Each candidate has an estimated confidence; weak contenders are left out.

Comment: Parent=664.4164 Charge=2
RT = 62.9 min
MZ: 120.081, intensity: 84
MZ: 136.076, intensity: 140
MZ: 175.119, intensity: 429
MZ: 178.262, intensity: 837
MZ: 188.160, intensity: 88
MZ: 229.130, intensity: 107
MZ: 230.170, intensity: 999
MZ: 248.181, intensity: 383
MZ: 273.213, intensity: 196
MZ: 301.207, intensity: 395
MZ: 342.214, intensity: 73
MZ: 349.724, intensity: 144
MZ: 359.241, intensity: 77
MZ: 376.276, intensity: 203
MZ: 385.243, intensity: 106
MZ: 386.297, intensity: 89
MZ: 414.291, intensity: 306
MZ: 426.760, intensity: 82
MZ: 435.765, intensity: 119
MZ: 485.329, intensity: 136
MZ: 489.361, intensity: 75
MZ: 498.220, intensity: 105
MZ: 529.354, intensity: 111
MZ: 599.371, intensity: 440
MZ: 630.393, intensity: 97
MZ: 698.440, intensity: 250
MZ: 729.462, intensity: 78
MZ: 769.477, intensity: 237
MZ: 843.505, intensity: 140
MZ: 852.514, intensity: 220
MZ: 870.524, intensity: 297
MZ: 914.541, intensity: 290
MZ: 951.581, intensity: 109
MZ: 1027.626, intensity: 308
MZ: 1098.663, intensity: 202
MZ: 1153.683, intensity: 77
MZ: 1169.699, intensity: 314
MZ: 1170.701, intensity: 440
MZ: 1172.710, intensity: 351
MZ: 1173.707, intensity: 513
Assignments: {"y(1)+ +R": 175.119, "y(3)+ +LA": 359.241, "y(6)+ +ATV": 630.393, "y(7)+ +V": 729.462, "y(8)+ +N": 843.505, "y(9)+ +A": 914.541, "y(10)+ +L": 1027.626, "b(1)+ +[TMT6plex]-A": 301.207, "b(2)+ +L": 414.291, "b(3)+ +A": 485.329, "b(4)+ +N": 599.371, "b(5)+ +V": 698.440, "b(6)+ +A": 769.477, "b(7)+ +T": 870.524, "y(2)-NH3+": 229.130, "y(3)-NH3+": 342.214, "b(7)-H2O+": 852.514, "b(8)-H2O+": 951.581, "a(1)+": 273.213, "a(2)+": 386.297, "internal-ATVL": 385.243, "intact tag": 230.170}
Likeliest peptide: [TMT6plex]-ALANVATVLAR, probability 99%
Modifications: a TMT 6/10/11-plex tag on the N-terminus
Elemental formula: C56[13C]4H107N16[15N]O16
Mass error: -0.3 ppm
Observed mass: 1326.818 Da

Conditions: Species sampled: Cricetulus griseus. Experimental condition: tmt channels: CHO-K1-IgG cells, CHL-YN-IgG cells, lung tissue (triplicates); fraction: 23. The proteins underwent trypsin digestion. MS2 spectra: HCD, acquired on Orbitrap Fusion Lumos.